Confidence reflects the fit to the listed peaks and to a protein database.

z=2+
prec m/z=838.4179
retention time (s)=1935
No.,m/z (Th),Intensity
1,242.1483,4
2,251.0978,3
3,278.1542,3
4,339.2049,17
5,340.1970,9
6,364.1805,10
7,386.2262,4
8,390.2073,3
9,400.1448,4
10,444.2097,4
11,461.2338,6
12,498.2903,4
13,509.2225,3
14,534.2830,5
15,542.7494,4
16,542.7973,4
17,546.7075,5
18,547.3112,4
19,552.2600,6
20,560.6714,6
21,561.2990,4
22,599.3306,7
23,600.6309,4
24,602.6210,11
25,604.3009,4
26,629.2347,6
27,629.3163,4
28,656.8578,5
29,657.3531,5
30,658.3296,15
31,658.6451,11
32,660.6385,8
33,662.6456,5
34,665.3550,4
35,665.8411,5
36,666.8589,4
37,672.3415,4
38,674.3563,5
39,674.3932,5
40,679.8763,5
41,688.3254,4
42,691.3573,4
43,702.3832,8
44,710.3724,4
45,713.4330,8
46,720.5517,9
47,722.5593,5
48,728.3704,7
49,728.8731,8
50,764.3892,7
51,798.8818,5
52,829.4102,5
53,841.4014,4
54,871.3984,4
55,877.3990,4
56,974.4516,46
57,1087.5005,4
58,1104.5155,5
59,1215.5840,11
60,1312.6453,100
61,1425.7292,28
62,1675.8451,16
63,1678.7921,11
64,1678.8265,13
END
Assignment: SYLPIQPGDTVDSQR
Certainty: 99%
Mods: none
Elemental formula: C72H114N20O26
Error: -0.0 ppm
Share of listed intensity explained: 44%
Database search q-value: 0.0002
Observed mass: 1674.821 Da
Peak identities: 242.1483 internal-IQ | 251.0978 b2 | 364.1805 b3 | 390.2073 y3 | 461.2338 b4 | 542.7494 y10-H2O++ | 604.3009 y5 | 688.3254 y6-NH3 | 702.3832 b6 | 829.4102 parent-H2O++ | 877.3990 y8 | 974.4516 y9 | 1215.5840 y11 | 1312.6453 y12 | 1425.7292 y13

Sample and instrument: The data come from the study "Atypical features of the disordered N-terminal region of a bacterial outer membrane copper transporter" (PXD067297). Taxon: Caulobacter vibrioides NA1000. Recorded for this sample: strain: NA1000; medium: PYE. Enzyme used for proteolysis: trypsin. Which instrument? timsTOF Pro.